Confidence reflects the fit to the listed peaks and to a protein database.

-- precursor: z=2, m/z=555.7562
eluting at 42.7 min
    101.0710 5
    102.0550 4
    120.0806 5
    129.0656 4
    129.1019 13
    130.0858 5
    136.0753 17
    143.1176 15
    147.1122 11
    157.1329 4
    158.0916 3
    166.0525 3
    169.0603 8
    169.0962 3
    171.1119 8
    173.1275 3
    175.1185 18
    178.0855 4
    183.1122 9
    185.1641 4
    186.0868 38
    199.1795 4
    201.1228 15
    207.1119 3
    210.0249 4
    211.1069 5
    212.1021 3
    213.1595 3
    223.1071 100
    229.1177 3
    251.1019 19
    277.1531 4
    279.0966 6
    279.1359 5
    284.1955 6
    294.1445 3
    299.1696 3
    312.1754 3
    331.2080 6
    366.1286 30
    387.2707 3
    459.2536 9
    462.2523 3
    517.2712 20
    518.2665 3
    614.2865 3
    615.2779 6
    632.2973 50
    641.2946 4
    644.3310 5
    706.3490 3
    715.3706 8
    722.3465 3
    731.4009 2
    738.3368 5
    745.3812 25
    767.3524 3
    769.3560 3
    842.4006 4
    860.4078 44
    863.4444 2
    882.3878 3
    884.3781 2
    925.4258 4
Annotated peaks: Imm-E 102.0550; Imm-Y 136.0753; y1-NH3+ 158.0916; y1+ 175.1185; int. DL-CO 201.1228; a2+ 223.1071; int. DL 229.1177; b2+ 251.1019; int. YD 279.0966; y3+ 331.2080; b3+ 366.1286; y5+ 517.2712; y6-H2O+ 614.2865; y6+ 632.2973; y7+ 745.3812; y8-H2O+ 842.4006; y8+ 860.4078
Suggested sequence: SYDLN[Deamidated]GEGVR (0.99)
Mods: deamidation on N5
Elemental formula: C46H71N13O19
Calculated monoisotopic mass: 1109.4989 Da
Share of listed intensity explained: 59%
Cleavages seen: 6 of 9
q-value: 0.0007
Protein: FYVE-type domain-containing protein (Mp_5g08360, A0AAF6BG81)
Precursor neutral mass: 1109.498 Da
Residues whose order the peaks leave open: S1-Y2, G6-E7, G8-V9

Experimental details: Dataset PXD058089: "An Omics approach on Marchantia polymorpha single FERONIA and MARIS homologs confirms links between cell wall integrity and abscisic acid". Sample origin: Marchantia polymorpha. Peptides were generated by digestion with trypsin. Note that the data were acquired on Q Exactive Plus with HCD fragmentation.